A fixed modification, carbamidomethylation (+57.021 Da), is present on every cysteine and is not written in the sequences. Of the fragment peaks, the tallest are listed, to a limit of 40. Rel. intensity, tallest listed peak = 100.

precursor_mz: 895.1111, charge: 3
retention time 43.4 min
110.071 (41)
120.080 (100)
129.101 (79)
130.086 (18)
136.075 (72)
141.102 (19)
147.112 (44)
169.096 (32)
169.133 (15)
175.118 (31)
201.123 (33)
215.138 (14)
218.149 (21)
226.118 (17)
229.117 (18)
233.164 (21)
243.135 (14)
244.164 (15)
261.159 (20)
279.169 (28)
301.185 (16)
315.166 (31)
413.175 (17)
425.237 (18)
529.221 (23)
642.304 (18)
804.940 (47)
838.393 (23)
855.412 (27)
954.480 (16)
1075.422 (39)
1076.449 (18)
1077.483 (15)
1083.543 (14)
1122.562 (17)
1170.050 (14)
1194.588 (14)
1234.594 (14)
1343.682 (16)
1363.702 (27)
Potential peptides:
#1 TSDHGFDLSDPAVCDAVRPLIAQAK - toss-up, 60%
Peak labels: 147.112 -> y1; 218.149 -> y2; 804.940 -> y15^2+; 1075.422 -> b10; 1077.483 -> b20^2+; 129.101 -> y1-H2O; 130.086 -> y1-NH3; 201.123 -> y2-NH3; 529.221 -> b10-H2O^2+; 110.071 -> H immonium; 120.080 -> F immonium

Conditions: Sample details: organism: human gut metagenome; material: feces (ex vivo cultured gut microbiota). The digestion used trypsin. Fragmentation: HCD; instrument: Orbitrap Exploris 480.